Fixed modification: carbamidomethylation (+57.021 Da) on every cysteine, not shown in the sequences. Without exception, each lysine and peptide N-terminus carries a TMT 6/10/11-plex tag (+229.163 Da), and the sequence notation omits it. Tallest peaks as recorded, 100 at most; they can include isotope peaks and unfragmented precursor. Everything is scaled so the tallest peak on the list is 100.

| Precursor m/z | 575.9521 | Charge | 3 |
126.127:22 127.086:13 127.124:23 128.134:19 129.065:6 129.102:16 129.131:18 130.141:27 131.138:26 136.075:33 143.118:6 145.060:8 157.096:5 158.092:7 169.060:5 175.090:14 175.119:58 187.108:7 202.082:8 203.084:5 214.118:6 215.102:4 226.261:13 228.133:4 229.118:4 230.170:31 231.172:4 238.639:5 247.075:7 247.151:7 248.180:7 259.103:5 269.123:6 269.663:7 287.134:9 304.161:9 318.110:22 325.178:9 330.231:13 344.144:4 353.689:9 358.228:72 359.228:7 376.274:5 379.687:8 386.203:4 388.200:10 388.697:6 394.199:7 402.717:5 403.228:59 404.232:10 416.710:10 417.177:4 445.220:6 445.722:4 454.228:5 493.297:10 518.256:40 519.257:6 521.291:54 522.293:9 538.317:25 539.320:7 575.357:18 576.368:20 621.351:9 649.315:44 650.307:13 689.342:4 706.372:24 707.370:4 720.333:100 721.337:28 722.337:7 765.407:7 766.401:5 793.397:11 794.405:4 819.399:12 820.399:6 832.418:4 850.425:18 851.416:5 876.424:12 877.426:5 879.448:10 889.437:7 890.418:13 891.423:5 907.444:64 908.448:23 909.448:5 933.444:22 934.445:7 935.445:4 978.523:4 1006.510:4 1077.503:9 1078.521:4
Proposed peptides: {"QYQGSGGVAMDVER": 0.99}
Modifications: only the fixed ones | Precursor error: -0.6 ppm | Share of listed intensity explained: 79% | Bonds covered: 12 of 13 | From protein: Transmembrane protein 222 (TMEM222, Q9H0R3) | Protein positions: 36-49 | Order not shown by the fragments: A9-M10
Fragment annotation:
720.333 → y6
358.228 → b1
907.444 → b7
403.228 → y3
175.119 → y1
521.291 → b2
518.256 → y4
136.075 → immonium Y
230.170 → whole tag
721.337 → y6 13C
130.141 → tag reporter
131.138 → tag reporter
706.372 → b4
908.448 → b7 13C
127.124 → tag reporter
126.127 → tag reporter
933.444 → y9
318.110 → int AMD
128.134 → tag reporter
850.425 → b6
129.131 → tag reporter
129.102 → int GV-CO
175.090 → int AM-CO
330.231 → a1
890.418 → b7-NH3
819.399 → y7
876.424 → y8
793.397 → b5
879.448 → a7
493.297 → a2
404.232 → y3 13C
1077.503 → y11
522.293 → b2 13C
287.134 → y2-NH3
304.161 → y2
621.351 → a3
202.082 → int GSG
145.060 → int GS
359.228 → b1 13C
889.437 → b7-H2O
765.407 → a5
934.445 → y9 13C
247.075 → int MD
158.092 → y1-NH3
187.108 → int DV-CO
722.337 → y6 13C2
519.257 → y4 13C
820.399 → y7 13C
214.118 → int GGV
891.423 → b7-NH3 13C
157.096 → int GV
259.103 → int GSGG
203.084 → int AM
909.448 → b7 13C2
877.426 → y8 13C
707.370 → b4 13C
229.118 → int VE
386.203 → y3-NH3
344.144 → int DVE
689.342 → b4-NH3
417.177 → int VAMD
935.445 → y9 13C2
978.523 → a8
794.405 → b5 13C
228.133 → int GVA
1006.510 → b8
215.102 → int DV
832.418 → b6-H2O
231.172 → whole tag 13C

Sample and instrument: This one is from Homo sapiens. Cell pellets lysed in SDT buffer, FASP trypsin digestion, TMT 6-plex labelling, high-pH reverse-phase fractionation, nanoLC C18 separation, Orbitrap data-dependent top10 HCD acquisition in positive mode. Sample conditions: strain: SaOS-2; material: osteosarcoma cells; tmt mix: MST4 overexpression and empty vector control, three replicates each. The sample was digested using trypsin. How were the spectra acquired? On Orbitrap Fusion, using HCD.